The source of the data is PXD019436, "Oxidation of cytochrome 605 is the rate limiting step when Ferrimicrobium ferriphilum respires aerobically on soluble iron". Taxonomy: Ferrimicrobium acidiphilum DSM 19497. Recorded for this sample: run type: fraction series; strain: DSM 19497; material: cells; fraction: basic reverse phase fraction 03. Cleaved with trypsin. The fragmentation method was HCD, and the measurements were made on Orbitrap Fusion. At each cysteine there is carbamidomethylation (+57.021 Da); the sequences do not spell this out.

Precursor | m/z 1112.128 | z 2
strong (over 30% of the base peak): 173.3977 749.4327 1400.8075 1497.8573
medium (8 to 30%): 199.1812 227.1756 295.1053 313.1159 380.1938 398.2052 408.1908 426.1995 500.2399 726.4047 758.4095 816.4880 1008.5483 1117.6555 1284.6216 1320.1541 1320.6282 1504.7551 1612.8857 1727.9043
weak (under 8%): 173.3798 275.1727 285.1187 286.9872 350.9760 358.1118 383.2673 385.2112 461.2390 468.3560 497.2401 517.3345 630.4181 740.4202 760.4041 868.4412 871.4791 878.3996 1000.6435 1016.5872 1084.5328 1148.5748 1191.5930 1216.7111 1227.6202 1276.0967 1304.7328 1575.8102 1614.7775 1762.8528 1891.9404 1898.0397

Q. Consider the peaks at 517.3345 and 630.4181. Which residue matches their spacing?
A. Gap: 113.0836 | Match: leucine or isoleucine (L/I) | Residue mass: 113.0841

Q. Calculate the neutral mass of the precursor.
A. In daltons, 2222.241, from (m/z − 1.00728) × 2.

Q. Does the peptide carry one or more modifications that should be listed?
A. No, nothing to report.

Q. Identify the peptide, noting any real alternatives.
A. LLVGLDDPPSVTTVADLGSLLK
Confidence: 99%

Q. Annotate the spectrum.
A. [(517.3345, "y_5"), (630.4181, "y_6"), (816.4880, "y_8"), (1016.5872, "y_10"), (1117.6555, "y_11"), (1216.7111, "y_12"), (1400.8075, "y_14"), (1497.8573, "y_15"), (749.4327, "y_15²⁺"), (1612.8857, "y_16"), (1727.9043, "y_17"), (1898.0397, "y_19"), (227.1756, "b_2"), (383.2673, "b_4"), (726.4047, "b_7"), (740.4202, "y_15-H2O²⁺"), (1575.8102, "b_16-H2O"), (199.1812, "a_2"), (385.2112, "internal VGLD")]

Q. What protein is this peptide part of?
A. S-adenosylmethionine:tRNA ribosyltransferase-isomerase (queA, A0A0D8FXP3), residues 36 to 57.

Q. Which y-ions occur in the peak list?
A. y5, y6, y8, y10, y11, y12, y14, y15, y16, y17 and y19.

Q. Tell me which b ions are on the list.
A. b2, b4 and b7.

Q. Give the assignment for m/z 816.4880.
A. The ion observed at m/z 816.4880 is y_8. It represents the last 8 residues (ADLGSLLK), charge 1+.